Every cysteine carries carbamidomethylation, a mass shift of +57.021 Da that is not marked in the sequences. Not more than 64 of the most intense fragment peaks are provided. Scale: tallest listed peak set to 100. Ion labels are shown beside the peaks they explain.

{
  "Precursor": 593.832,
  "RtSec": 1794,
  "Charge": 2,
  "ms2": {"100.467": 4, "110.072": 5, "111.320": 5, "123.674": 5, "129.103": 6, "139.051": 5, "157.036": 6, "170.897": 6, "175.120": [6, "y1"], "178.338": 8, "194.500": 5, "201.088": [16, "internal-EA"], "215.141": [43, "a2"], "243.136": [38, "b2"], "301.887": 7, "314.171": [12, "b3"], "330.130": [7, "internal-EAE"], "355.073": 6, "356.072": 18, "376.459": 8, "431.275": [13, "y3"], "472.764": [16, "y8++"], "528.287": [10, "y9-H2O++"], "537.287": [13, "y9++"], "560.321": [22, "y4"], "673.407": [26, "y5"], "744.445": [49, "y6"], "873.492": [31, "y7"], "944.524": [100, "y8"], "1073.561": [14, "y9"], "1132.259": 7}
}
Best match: LEAEALEQKR
ID confidence: 99%
Could also be: none close
PTMs: none
Cleavages seen: 8 of 9
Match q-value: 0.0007

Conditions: Proteolytic enzyme: trypsin. Precursors were fragmented using HCD; instrument: Orbitrap Fusion Lumos.